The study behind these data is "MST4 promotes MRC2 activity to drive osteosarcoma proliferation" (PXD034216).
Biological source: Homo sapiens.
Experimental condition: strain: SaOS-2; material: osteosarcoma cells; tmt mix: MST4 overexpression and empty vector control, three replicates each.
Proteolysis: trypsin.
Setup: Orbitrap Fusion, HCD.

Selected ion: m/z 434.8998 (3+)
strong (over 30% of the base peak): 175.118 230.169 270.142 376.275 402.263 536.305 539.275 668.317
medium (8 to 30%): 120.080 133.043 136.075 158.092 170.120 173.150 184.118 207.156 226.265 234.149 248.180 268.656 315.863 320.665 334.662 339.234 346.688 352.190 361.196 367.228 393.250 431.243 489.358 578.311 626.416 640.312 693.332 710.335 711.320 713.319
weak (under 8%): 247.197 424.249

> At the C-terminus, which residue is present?
Lysine, K.

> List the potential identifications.
- (tmt)-HGN(deam)EVC(cam)K(tmt) - 99%

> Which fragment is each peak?
133.04	Imm-C(cam)
184.12	b1++
230.17	tag ion
268.66	y2++
270.14	b3++
334.66	b4++
339.23	a1
367.23	b1
376.28	y1
424.25	b2
536.31	y2
539.28	b3
668.32	b4

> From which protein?
Arf-GAP domain and FG repeat-containing protein 1 (AGFG1, P52594), residues 84 to 90.

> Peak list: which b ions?
b1, b2, b3 and b4.